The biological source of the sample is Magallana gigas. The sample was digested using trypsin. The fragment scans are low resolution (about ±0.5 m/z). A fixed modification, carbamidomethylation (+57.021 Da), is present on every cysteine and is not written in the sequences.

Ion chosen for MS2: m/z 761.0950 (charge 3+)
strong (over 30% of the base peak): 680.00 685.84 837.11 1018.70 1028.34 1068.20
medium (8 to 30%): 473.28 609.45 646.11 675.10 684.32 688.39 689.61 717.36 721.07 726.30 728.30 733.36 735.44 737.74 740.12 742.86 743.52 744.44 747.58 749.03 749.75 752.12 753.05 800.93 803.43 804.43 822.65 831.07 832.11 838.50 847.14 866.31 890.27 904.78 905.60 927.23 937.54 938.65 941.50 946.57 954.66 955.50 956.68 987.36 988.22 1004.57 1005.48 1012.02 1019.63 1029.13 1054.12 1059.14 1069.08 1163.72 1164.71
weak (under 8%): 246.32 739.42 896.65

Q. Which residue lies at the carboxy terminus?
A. It is lysine (K).

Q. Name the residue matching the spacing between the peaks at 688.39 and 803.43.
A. Measured gap 115.04 versus residue mass 115.03: a match to aspartate (D).

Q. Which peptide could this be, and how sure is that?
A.
- LIPLIAGSEIGVLDSDSQNIVK (confidence 0.99)

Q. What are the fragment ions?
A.
246.32: y2 +VK
473.28: y4 +NI
688.39: y6 +SQ
803.43: y7 +D
890.27: y8 +S
1005.48: y9 +D
609.45: y11^2 +VL
831.07: y16^2
1028.34: y20^2
1163.72: b12
740.12: b15^2 +LDS
1018.70: b20^2
1068.20: b21^2 +V

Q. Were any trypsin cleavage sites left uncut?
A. No, none.

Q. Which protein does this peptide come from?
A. Integrin beta (A0A8W8M579), residues 88 to 109; the same sequence is also encoded elsewhere (other genes: 2).

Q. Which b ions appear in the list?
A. b12, b15, b20 and b21.